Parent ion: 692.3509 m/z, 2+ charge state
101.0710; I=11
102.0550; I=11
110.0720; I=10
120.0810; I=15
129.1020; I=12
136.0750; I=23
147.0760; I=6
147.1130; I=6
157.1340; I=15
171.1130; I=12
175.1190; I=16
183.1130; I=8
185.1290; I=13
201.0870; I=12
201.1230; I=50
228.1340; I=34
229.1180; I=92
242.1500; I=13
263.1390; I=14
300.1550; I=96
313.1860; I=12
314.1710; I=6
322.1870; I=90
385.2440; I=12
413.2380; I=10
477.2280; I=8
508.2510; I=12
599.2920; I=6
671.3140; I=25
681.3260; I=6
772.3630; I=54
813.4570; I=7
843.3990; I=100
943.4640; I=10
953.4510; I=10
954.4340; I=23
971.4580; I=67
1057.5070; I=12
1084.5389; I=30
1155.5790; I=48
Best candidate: VEALQATYADFR
Estimated confidence: confident
Mods: none; Calculated mass: 1382.6830 Da; Share of listed intensity explained: 86%; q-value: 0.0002; Source protein: Coproheme decarboxylase (chdC, P9WL45); Position in protein: 77-88; Precursor neutral mass: 1382.687 Da; Stretches of unproven order: V1-E2, A9-D10
Peak identities: 843.3990 y7, 300.1550 b3, 229.1180 b2, 322.1870 y2, 971.4580 y8, 772.3630 y6, 201.1230 a2, 1155.5790 y10, 1084.5389 y9, 671.3140 y5, 954.4340 y8-NH3, 136.0750 immonium Y, 175.1190 y1, 120.0810 immonium F, 157.1340 internal AL-CO, 242.1500 internal LQ, 185.1290 internal AL, 313.1860 internal ALQ, 508.2510 y4, 201.0870 internal EA, 385.2440 a4, 102.0550 immonium E, 101.0710 immonium Q, 953.4510 y8-H2O, 413.2380 b4, 477.2280 y8-H2O^2+, 314.1710 internal EAL

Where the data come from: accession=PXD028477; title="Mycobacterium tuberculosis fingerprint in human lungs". Organisms in this study: Homo sapiens and Mycobacterium tuberculosis H37Rv. Sample conditions: material: exhaled breath condensate; extract: total protein, trypsin digest. The digesting enzyme was trypsin. Data acquired on Q Exactive HF-X.